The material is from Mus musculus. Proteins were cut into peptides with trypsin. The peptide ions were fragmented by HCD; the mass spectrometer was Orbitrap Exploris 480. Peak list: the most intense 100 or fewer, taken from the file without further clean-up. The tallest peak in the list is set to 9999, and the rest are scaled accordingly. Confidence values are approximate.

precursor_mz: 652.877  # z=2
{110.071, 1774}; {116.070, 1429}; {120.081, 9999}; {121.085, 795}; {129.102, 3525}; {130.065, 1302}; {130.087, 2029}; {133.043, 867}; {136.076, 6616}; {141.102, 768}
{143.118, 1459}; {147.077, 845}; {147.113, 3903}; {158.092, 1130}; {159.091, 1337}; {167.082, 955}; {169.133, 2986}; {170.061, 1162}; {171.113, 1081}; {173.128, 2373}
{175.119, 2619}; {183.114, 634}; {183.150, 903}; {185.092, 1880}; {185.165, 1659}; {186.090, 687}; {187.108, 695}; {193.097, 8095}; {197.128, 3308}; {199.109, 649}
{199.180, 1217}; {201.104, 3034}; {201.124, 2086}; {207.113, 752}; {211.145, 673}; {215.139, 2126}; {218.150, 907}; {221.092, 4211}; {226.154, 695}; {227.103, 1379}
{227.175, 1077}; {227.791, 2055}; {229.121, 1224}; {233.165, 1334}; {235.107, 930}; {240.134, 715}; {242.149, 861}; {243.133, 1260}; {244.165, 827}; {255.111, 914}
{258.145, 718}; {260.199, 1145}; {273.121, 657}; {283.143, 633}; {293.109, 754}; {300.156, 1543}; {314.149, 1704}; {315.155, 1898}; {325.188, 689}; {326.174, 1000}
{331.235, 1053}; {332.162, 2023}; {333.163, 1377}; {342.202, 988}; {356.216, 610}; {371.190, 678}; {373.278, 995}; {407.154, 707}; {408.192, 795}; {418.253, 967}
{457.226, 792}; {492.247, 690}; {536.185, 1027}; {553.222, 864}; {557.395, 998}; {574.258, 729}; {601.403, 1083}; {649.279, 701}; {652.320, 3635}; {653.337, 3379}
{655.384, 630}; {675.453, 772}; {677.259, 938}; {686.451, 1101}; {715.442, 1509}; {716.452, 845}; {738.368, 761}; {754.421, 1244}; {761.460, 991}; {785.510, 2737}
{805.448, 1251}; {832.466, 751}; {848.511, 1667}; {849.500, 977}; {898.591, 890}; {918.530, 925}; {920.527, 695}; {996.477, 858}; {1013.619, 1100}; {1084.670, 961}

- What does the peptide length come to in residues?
  It has 12 residues.

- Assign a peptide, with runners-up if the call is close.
  1) GYADIVQ[Deamidated]LLLAK | 0.99

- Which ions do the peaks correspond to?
  * 129.102 = y1-18
* 130.087 = y1-17
* 136.076 = imm. Y
* 147.113 = y1
* 193.097 = a2
* 201.124 = y2-17
* 218.150 = y2
* 221.092 = b2
* 300.156 = int(ADI)
* 331.235 = y3
* 342.202 = int(IVQ[Deamidated])
* 356.216 = int(Q[Deamidated]LL)
* 407.154 = b4
* 457.226 = int(DIVQ[Deamidated])
* 557.395 = y5
* 686.451 = y6
* 785.510 = y7
* 898.591 = y8
* 1013.619 = y9
* 1084.670 = y10

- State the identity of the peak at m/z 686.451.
  At m/z 686.451: y6, corresponding to the last 6 residues (QLLLAK), charge 1+.

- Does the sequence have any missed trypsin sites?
  It has none.

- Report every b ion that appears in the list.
  b2 and b4.